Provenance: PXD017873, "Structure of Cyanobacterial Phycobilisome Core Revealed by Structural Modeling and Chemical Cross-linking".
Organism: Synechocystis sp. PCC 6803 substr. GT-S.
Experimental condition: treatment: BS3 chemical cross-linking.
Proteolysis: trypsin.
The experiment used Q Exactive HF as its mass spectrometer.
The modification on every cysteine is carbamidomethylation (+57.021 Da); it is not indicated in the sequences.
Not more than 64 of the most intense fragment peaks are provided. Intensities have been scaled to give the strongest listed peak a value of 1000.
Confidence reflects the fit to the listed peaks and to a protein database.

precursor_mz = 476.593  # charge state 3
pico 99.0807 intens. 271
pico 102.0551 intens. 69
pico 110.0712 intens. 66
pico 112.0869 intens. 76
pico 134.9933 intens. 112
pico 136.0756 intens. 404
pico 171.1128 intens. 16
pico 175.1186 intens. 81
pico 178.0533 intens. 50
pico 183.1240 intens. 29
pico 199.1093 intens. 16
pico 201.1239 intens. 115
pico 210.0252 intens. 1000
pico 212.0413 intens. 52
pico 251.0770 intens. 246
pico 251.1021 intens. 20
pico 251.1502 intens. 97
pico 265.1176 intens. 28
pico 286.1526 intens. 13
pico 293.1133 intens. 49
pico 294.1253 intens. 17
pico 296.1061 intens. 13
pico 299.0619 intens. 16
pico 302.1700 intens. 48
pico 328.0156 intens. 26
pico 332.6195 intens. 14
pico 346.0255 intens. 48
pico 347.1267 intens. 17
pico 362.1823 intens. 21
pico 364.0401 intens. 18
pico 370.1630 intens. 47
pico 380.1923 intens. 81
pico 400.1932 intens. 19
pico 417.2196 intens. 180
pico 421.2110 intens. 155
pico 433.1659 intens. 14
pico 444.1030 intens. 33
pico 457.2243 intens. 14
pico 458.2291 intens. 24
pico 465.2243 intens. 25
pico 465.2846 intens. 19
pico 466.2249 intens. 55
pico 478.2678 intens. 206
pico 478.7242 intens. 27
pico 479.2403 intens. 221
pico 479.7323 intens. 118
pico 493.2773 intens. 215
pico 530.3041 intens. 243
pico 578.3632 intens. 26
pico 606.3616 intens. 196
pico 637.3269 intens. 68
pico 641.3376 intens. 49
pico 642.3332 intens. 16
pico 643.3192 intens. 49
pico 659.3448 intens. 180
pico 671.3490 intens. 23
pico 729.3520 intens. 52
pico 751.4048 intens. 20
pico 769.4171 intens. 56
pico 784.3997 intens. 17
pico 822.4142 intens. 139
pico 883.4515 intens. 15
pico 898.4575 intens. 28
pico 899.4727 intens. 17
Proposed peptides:
- HLEIIYEINQR | almost certain
Modifications: none
Chemical formula: C64H102N18O19
Monoisotopic mass: 1426.7569 Da
Cleavages seen: 8 of 10
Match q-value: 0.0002
Stretches of unproven order: H1-L2, N9-Q10
Ion assignments: {"102.0551": "imm(E)", "110.0712": "imm(H)", "112.0869": "imm(R-NH3)", "136.0756": "imm(Y)", "175.1186": "y1", "251.1502": "b2", "286.1526": "y2-NH3", "362.1823": "b3-H2O", "380.1923": "b3", "400.1932": "y3-NH3", "417.2196": "y3", "465.2846": "a4", "493.2773": "b4", "530.3041": "y4", "578.3632": "a5", "606.3616": "b5", "641.3376": "y5-H2O", "659.3448": "y5", "751.4048": "b6-H2O", "769.4171": "b6", "822.4142": "y6", "898.4575": "b7"}